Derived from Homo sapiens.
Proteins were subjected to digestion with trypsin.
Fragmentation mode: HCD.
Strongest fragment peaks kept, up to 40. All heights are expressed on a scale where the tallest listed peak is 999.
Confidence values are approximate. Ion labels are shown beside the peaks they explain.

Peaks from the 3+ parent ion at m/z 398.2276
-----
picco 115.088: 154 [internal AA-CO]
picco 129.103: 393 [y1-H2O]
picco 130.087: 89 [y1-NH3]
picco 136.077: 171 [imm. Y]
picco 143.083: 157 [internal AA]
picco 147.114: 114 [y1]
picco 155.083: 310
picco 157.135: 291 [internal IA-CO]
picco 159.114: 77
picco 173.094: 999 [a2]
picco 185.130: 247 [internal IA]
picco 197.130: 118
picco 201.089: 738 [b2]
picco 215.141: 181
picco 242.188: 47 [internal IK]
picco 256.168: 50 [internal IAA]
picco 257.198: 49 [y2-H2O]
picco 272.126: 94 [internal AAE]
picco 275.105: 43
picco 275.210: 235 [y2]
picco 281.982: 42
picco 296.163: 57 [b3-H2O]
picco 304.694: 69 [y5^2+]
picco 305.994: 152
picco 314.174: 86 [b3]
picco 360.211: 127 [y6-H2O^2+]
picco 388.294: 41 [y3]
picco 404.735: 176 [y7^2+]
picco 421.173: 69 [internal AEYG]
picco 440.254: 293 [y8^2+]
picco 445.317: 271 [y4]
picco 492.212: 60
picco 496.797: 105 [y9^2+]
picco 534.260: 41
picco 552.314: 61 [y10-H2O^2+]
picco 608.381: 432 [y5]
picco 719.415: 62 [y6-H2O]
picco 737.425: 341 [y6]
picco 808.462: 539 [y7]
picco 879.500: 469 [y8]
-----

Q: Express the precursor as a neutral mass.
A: 1191.661 Da, obtained as 3 × (m/z − 1.00728).

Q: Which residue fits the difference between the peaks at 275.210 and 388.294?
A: Peak-to-peak difference 113.084; matches leucine or isoleucine (L/I), residue mass 113.084.

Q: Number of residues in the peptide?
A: 11 amino acid residues.

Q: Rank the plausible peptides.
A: {"AEIAAEYGIKK": "very high, 99%"}

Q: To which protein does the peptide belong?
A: Tigger transposable element-derived protein 4 (TIGD4, Q8IY51), residues 40 to 50.

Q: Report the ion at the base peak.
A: The peak at m/z 173.094 belongs to a2, i.e. the first 2 residues (AE), charge 1+, minus CO.

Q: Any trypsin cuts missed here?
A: It contains 1, located after K10.